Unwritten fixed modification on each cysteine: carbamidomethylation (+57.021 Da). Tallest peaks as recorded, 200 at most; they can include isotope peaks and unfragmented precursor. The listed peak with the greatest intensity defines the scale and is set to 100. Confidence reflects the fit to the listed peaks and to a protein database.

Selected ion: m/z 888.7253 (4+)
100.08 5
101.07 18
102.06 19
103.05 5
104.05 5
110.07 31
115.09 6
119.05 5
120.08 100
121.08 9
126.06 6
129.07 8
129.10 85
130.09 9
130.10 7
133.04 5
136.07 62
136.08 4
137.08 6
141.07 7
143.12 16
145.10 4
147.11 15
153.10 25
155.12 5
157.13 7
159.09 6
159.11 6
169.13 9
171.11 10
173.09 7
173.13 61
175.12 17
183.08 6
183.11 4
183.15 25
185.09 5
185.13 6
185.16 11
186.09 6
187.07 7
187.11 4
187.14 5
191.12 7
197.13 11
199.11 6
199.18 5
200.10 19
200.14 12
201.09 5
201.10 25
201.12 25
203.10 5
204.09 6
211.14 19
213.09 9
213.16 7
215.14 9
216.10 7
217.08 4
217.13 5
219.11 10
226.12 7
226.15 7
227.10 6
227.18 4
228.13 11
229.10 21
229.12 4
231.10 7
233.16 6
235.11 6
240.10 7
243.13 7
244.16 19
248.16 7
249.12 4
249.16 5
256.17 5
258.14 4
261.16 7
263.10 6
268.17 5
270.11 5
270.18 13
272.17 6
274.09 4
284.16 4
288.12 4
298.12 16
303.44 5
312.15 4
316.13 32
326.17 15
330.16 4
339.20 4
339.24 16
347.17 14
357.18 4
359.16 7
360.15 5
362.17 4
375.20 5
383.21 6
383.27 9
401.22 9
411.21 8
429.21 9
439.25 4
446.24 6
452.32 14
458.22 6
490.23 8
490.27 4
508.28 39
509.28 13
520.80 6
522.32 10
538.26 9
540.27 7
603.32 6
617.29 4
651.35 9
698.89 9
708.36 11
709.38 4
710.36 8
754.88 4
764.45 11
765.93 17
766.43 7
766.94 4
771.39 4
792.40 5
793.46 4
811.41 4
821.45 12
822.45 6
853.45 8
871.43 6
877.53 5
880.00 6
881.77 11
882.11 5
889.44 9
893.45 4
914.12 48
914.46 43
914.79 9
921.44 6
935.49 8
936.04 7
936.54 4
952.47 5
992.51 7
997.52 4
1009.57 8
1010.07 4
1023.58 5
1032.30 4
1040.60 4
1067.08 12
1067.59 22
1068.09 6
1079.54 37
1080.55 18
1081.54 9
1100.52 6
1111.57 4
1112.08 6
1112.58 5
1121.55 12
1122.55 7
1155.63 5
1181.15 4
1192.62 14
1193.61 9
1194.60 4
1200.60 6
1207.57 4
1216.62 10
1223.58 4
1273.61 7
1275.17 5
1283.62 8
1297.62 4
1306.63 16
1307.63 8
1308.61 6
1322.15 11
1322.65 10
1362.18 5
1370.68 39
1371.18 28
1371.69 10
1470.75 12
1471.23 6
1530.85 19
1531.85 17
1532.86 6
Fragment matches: 102.06: imm(E); 104.05: imm(M); 110.07: imm(H); 120.08: imm(F); 121.08: imm(F) 13C; 129.10: y1-H2O; 130.09: y1-NH3; 130.10: y1-H2O 13C; 136.07: imm(Y); 137.08: imm(Y) 13C; 147.11: y1; 173.13: a2; 183.11: b2-H2O; 201.12: b2; 248.16: y2; 312.15: b3-H2O; 330.16: b3; 339.24: int(PLK); 362.17: int(PYT); 375.20: int(FLN); 452.32: int(IPLK); 490.23: int(NLDF); 490.27: y4-H2O; 508.28: y4; 509.28: y4 13C; 538.26: b5; 540.27: y9++; 651.35: b6; 708.36: b7; 709.38: b7 13C; 710.36: b14++; 765.93: y13++; 766.43: y13++ 13C; 766.94: y13++ 13C2; 793.46: a8; 821.45: b8; 822.45: b8 13C; 853.45: y7; 935.49: b9; 936.04: y16++; 936.54: y16++ 13C; 992.51: b10; 1009.57: y17++; 1010.07: y17++ 13C; 1067.08: y18++; 1067.59: y18++ 13C; 1068.09: y18++ 13C2; 1079.54: y9; 1080.55: y9 13C; 1081.54: y9 13C2; 1121.55: b11; 1122.55: b11 13C; 1192.62: y10; 1306.63: b13; 1307.63: b13 13C; 1530.85: y13; 1531.85: y13 13C; 1532.86: y13 13C2
Peptide candidates:
1) SIEAHIGINGEANLDFLNIPLKIPEMTLPYTK, probability 0.99
Modifications: none | Molecular formula: C162H259N39O48S | Calculated mass: 3550.8745 Da | Precursor error: -0.7 ppm | Intensity explained: 43% | Bond coverage: 20 of 31 | Precursor neutral mass: 3550.872 Da | Residues whose order the peaks leave open: S1-I2, A4-H5, A12-N13, L17-I19, P20-K22, P24-E25, M26-L28, P29-Y30

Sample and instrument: Digest: trypsin. The peptides were measured on Q Exactive HF-X.